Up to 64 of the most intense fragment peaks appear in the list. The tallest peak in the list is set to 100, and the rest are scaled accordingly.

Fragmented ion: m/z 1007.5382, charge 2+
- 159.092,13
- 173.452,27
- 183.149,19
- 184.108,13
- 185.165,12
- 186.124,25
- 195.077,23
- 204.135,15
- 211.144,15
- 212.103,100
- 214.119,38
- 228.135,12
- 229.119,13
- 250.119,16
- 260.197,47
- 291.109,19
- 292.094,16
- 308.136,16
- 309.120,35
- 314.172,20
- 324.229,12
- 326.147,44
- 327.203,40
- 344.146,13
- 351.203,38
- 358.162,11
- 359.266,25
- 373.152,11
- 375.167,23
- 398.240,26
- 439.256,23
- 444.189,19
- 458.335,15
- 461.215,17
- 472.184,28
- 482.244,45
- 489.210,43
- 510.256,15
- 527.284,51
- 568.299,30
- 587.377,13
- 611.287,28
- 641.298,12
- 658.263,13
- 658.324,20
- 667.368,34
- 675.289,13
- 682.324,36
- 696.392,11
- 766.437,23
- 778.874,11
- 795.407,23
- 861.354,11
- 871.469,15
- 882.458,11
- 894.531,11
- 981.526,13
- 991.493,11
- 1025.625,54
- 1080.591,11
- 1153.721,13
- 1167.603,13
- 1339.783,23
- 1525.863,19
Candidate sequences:
1) NPNYWGEKPILDEVVIK, 99%
Intensity explained: 51%; Bonds covered: 10 of 16; From protein: Nickel ABC transporter, periplasmic nickel-binding protein (nikA, D5RAX1); Protein's organism: Fusobacterium nucleatum; Measured neutral mass: 2013.062 Da
Fragment ions: 159.092 [Imm-W], 184.108 [a2], 195.077 [b2-NH3], 212.103 [b2], 260.197 [y2], 308.136 [b3-H2O], 309.120 [b3-NH3], 324.229 [int PIL], 326.147 [b3], 344.146 [int DEV], 358.162 [int LDE], 359.266 [y3], 373.152 [int WGE], 375.167 [int PNY], 439.256 [int PILD], 458.335 [y4], 461.215 [a4], 472.184 [b4-NH3], 489.210 [b4], 568.299 [int PILDE], 587.377 [y5], 658.263 [b5-NH3], 667.368 [int PILDEV], 675.289 [b5], 778.874 [b13++], 861.354 [b7], 1025.625 [y9], 1153.721 [y10], 1339.783 [y12], 1525.863 [y13]

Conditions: Taxonomy: Fusobacterium nucleatum subsp. nucleatum ATCC 23726. Conditions of this sample: strain: ATCC 23726; material: cells; genome: NZ_CP028109.1. Proteolysis was carried out with trypsin. For these measurements the instrument was Orbitrap Fusion and fragmentation was done by HCD.